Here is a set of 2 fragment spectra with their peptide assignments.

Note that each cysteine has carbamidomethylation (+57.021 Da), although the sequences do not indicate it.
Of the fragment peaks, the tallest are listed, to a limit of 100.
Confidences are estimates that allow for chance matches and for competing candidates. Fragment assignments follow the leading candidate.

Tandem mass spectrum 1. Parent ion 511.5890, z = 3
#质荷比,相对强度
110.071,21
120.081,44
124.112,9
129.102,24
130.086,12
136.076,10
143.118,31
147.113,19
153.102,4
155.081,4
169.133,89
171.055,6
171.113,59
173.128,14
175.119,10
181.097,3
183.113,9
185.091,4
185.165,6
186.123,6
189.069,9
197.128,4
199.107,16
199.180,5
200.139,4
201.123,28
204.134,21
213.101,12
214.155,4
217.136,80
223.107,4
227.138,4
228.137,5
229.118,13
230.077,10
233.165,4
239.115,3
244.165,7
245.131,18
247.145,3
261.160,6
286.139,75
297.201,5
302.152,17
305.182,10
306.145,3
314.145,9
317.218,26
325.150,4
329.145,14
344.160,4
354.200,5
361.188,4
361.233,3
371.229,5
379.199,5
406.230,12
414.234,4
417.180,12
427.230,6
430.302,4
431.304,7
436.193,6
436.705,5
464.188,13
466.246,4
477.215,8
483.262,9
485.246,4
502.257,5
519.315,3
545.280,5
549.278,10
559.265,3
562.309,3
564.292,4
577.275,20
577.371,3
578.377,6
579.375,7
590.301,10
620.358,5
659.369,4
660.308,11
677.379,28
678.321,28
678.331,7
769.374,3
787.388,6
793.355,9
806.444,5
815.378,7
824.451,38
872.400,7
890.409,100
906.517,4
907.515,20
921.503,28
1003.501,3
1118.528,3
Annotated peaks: 213.101 [y2], 314.145 [y3], 427.230 [y4], 564.292 [y5], 678.331 [y7], 793.355 [y8], 890.409 [y9], 1003.501 [y10], 502.257 [y10 2+], 1118.528 [y11], 245.131 [b2], 302.152 [b3], 872.400 [y9-H2O], 436.705 [y9-H2O 2+], 217.136 [a2], 230.077 [internal DGG], 286.139 [internal GLD], 417.180 [internal MGLD], 464.188 [internal PDGGH], 577.275 [internal PDGGHL], 110.071 [imm(H)]
Candidates:
#1 IMGLDLPDGGHLTHG: 0.99
Modifications: none | Calculated mass: 1531.7453 Da | Mass error: -0.1 ppm

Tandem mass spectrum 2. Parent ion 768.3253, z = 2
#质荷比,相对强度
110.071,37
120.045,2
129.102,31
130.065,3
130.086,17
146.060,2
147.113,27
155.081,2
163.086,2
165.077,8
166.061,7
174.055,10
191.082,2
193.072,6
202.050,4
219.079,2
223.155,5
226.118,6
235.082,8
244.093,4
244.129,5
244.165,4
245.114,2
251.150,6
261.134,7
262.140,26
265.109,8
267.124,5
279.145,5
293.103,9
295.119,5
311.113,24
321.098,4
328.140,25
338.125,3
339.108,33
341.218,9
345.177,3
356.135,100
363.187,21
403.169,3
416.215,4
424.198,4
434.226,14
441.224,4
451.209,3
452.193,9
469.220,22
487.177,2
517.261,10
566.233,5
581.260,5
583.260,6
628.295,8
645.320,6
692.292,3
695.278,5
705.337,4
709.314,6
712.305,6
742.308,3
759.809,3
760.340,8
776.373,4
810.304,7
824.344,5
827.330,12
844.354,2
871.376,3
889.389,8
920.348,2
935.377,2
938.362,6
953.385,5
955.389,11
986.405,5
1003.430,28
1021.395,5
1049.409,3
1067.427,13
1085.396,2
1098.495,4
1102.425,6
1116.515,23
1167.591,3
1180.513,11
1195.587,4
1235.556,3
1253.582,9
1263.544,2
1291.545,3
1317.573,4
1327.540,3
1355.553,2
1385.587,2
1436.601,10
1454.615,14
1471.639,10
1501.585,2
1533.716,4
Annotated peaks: 147.113 [y1], 262.140 [y2], 363.187 [y3], 434.226 [y4], 581.260 [y5], 709.314 [y6], 824.344 [y7], 953.385 [y8], 1067.427 [y9], 1180.513 [y10], 1317.573 [y11], 356.135 [b2], 469.220 [b3], 583.260 [b4], 712.305 [b5], 827.330 [b6], 955.389 [b7], 1102.425 [b8], 695.278 [b11 2+], 129.102 [y1-H2O], 130.086 [y1-NH3], 244.129 [y2-H2O], 245.114 [y2-NH3], 345.177 [y3-H2O], 416.215 [y4-H2O], 517.261 [y5-CH4SO], 645.320 [y6-CH4SO], 692.292 [y6-NH3], 889.389 [y8-CH4SO], 935.377 [y8-H2O], 1003.430 [y9-CH4SO], 1116.515 [y10-CH4SO], 1253.582 [y11-CH4SO], 338.125 [b2-H2O], 451.209 [b3-H2O], 566.233 [b4-NH3], 810.304 [b6-NH3], 938.362 [b7-NH3], 1085.396 [b8-NH3], 191.082 [a1], 328.140 [a2], 441.224 [a3], 759.809 [precursor-NH3 2+], 219.079 [internal M[Oxidation]A], 223.155 [internal HL-CO], 244.093 [internal NE], 251.150 [internal HL], 487.177 [internal NEDQ], 110.071 [imm(H)]
Candidates:
#1 W[Dioxidation]HLNEDQM[Oxidation]ATDK: 0.90
Modifications: dioxidation on W1 and oxidation on M8 | Calculated mass: 1534.6358 Da | Mass error: +0.1 ppm

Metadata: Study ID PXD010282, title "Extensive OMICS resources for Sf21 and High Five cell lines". Species in the dataset: Spodoptera frugiperda and Trichoplusia ni. Recorded for this sample: strain: Sf21; material: cells; extract: tryptic peptides, high pH reversed-phase prefractionated; method: MaxQuant Andromeda peak list, HCD FTMS. The protease here was trypsin. The peak lists were processed by MaxQuant, which moves fragments of known charge to their 1+ m/z.